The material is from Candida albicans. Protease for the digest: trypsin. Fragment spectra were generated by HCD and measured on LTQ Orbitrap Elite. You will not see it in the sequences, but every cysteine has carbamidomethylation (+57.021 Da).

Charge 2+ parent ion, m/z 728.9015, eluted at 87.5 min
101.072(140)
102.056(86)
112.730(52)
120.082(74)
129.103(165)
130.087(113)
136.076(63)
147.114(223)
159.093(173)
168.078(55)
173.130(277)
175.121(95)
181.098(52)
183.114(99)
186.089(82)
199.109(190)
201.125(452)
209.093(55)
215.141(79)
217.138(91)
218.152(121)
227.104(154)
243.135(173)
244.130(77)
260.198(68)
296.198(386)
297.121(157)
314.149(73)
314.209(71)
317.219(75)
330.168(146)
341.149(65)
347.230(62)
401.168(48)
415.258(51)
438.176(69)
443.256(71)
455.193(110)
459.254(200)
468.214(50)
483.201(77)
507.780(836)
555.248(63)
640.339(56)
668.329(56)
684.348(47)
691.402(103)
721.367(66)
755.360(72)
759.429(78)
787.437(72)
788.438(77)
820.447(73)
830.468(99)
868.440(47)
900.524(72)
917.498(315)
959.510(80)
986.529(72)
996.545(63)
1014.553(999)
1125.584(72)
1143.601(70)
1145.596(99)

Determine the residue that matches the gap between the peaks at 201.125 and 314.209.
Gap 113.084: leucine or isoleucine (L/I), residue mass 113.084.

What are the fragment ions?
imm. E 102.056; y1-H2O 129.103; y1-NH3 130.087; y1 147.114; a2 173.130; b2-H2O 183.114; internal EP-CO 199.109; b2 201.125; internal EP-H2O 209.093; internal IE-CO 215.141; internal EP 227.104; internal IE 243.135; y2 260.198; b3-H2O 296.198; b3 314.209; internal SIE 330.168; y3 347.230; a4 415.258; b4 443.256; y9++ 459.254; internal PPEGS 468.214; y10++ 507.780; internal PPEGSS 555.248; y7 691.402; y8 820.447; y9 917.498; y10-H2O 996.545; y10 1014.553; y11-H2O 1125.584; y11 1143.601

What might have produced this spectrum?
ISIEPPEGSSISLK
Match confidence: confident
Other possibilities: -
Likely also present: QGQWEAAEEIVAK/2 at m/z 729.87, with b2 186.089; y2 218.152; b3 314.149; y3 317.219; y7 759.429; y8 830.468; y9 959.510; y10 1145.596